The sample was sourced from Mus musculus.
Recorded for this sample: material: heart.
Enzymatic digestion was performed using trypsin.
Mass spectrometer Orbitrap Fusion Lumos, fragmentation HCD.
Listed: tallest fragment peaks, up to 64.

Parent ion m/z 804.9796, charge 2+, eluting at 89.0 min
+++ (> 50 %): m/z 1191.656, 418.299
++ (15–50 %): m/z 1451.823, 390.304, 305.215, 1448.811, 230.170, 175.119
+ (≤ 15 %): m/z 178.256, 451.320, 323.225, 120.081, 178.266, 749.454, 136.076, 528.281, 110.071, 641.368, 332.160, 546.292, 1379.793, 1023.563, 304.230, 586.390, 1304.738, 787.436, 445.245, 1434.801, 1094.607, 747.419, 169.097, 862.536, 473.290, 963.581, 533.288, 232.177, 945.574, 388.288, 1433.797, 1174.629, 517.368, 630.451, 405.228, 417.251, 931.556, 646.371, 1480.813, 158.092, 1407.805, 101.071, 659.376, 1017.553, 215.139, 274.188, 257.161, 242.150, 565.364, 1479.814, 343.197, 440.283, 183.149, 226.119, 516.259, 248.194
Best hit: (tmtpro)-LPAYLTIQMVR
Confidence: 99%
Monoisotopic mass: 1607.9394 Da; Precursor mass error: +3.3 ppm; Share of listed intensity explained: 60%; Backbone bonds with an ion: 10 of 10; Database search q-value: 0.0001; Protein: Ubiquitin carboxyl-terminal hydrolase 14 (Usp14, Q9JMA1); Residues the ladder does not order: none
Explained peaks: 101.071: imm. Q, 136.076: imm. Y, 158.092: y1-NH3, 169.097: internal-PA, 175.119: y1, 215.139: internal-LT, 242.150: internal-IQ, 257.161: y2-NH3, 274.188: y2, 305.215: intact tag, 332.160: internal-PAY, 343.197: internal-TIQ, 390.304: a1, 405.228: y3, 418.299: b1, 445.245: internal-PAYL, 516.259: y4-NH3, 533.288: y4, 546.292: internal-PAYLT, 586.390: b3, 646.371: y5, 659.376: internal-PAYLTI, 747.419: y6, 749.454: b4, 862.536: b5, 945.574: b6-H2O, 963.581: b6, 1023.563: y8, 1094.607: y9, 1174.629: y10-NH3, 1191.656: y10